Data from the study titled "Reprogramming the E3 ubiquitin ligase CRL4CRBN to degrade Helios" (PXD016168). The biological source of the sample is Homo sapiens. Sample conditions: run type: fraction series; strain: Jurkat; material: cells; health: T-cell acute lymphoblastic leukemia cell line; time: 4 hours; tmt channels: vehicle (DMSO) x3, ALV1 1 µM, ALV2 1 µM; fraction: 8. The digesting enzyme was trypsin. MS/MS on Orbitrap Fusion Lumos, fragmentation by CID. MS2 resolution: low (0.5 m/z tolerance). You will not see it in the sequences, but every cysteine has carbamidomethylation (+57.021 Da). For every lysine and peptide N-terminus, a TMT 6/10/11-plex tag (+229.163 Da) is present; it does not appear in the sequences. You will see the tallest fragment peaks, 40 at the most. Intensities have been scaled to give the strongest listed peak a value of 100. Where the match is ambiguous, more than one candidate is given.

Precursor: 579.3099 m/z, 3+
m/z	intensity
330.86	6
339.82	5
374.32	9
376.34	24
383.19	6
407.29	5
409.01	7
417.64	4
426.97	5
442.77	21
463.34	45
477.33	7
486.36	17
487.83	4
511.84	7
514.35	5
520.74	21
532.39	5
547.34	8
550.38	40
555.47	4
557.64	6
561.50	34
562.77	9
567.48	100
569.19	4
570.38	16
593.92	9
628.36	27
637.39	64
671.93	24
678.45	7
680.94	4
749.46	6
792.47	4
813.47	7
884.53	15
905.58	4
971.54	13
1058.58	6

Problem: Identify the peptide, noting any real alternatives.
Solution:
1. LPEEDASSQSSK (0.99)

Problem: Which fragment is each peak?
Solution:
339.82  y4++
376.34  y1
383.19  y5++
426.97  y6++
442.77  b6++
463.34  y2
477.33  b7-H2O++
486.36  b7++
520.74  b8-H2O++
532.39  y3-H2O
550.38  y3
593.92  b9++
628.36  b10-H2O++
637.39  b10++
671.93  b11-H2O++
678.45  y4
680.94  b11++
813.47  b5
884.53  b6
905.58  y7-H2O
971.54  b7
1058.58  b8

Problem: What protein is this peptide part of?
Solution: DNA helicase B (HELB, Q8NG08), residues 702 to 713.

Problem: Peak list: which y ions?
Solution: y1, y2, y3, y4, y5 and y6.

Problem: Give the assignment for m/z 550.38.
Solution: The identity of the m/z 550.38 peak is y3: the last 3 residues (SSK), charge 1+.

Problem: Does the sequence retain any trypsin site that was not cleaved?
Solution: Zero missed sites.